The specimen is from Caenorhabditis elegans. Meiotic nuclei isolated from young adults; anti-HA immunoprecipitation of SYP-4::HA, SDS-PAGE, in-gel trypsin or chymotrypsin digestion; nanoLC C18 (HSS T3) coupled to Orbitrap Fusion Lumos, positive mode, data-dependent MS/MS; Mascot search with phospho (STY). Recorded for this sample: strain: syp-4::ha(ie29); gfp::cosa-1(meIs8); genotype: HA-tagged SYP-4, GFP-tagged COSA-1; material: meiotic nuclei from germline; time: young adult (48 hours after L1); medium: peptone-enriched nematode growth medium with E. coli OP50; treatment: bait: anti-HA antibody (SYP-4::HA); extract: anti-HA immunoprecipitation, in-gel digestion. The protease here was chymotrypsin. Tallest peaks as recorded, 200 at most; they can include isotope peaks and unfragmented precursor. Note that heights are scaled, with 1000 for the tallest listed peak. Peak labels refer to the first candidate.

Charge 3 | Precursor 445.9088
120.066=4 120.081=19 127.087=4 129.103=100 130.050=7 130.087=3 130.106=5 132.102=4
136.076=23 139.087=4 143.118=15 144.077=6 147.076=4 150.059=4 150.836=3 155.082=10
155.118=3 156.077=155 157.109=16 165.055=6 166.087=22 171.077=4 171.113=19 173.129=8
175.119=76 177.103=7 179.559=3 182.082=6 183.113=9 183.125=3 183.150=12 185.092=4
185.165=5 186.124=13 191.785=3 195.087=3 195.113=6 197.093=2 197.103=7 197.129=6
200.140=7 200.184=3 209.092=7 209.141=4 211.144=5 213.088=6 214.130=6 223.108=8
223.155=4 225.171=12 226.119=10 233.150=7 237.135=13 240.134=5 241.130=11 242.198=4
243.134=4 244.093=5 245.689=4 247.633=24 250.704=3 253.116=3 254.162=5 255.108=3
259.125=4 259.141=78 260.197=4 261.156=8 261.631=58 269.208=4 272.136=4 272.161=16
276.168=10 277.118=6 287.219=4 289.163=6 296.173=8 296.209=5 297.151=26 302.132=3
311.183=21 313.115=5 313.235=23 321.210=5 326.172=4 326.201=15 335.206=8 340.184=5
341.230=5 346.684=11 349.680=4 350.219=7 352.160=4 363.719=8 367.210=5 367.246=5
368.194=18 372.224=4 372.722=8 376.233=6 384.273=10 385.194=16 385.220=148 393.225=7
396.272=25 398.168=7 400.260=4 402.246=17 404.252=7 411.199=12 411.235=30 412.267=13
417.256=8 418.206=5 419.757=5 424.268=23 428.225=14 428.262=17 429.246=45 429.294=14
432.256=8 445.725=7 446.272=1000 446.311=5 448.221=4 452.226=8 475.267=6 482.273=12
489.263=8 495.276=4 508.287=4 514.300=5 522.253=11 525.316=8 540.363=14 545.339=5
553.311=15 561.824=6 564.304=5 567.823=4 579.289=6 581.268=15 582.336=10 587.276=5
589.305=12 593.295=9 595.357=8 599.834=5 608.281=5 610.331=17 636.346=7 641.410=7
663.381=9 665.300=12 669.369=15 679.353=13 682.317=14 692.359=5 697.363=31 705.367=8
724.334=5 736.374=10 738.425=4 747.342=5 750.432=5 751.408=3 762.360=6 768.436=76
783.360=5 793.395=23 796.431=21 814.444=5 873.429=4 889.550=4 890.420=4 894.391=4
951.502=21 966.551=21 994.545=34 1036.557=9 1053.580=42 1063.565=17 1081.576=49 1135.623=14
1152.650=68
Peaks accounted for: 156.077 y1 +H, 951.502 y8, 385.220 b3 +RLD, 482.273 b4 +P, 595.357 b5 +I, 376.233 b6++ +R, 994.545 b8 +NE, 1081.576 b9 +S, 237.135 y2-H2O, 724.334 y6-NH3, 127.087 b2-NH3++, 367.210 b3-H2O, 368.194 b3-NH3, 489.263 b8-NH3++, 1063.565 b9-H2O, 242.198 a2, 966.551 a8, 1053.580 a9, 326.172 LDP internal, 367.246 PIR internal, 610.331 PIRNE internal, 697.363 PIRNES internal
Potential peptides:
1. RLDPIRNESVH (almost certain, 99%)
Modifications: none
Elemental formula: C56H94N20O18
Monoisotopic mass: 1334.7055 Da
Precursor mass error: -0.7 ppm
Cleavages seen: 7 of 10
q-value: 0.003
Protein's organism: Caenorhabditis elegans
Observed mass: 1334.705 Da
Cleavage: one end was not made by the enzyme
Stretches of unproven order: R1-D3, N7-E8